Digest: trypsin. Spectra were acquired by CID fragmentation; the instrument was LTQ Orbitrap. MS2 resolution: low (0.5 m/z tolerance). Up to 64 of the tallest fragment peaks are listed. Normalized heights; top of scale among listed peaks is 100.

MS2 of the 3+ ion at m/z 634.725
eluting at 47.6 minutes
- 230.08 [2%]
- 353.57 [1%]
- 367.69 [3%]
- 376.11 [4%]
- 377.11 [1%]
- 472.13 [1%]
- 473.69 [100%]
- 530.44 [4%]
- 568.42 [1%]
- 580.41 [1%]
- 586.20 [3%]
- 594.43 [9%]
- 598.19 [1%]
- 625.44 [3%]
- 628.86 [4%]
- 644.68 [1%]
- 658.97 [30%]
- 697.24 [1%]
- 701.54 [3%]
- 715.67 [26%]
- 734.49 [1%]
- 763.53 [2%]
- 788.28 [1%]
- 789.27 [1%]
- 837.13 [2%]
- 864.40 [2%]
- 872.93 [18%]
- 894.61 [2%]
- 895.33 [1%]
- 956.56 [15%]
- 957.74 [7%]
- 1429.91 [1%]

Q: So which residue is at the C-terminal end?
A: Lysine, K.

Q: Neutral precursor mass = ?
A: The neutral mass is 1901.153 Da, from (m/z − 1.00728) × 3.

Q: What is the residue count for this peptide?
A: Peptide length = 10 residues.

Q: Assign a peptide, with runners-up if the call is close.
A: (+229.16)-FK(+229.16)PDIQEIPK(+229.16)
How sure: very strong, 99%
Lower-ranked matches: nothing close

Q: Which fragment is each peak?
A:
367.69 → b_2++
376.11 → y_1
473.69 → b_4++
530.44 → b_5++
586.20 → y_3
594.43 → b_6++
628.86 → prec-H2O+++
658.97 → b_7++
715.67 → b_8++ or y_4
734.49 → b_2
956.56 → y_6
957.74 → y_6 iso1
1429.91 → b_8

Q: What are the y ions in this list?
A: y1, y3 and y6.

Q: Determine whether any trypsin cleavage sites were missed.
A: None present.

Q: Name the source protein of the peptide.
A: Wings apart-like protein homolog (WAPL, Q7Z5K2), residues 51 to 60.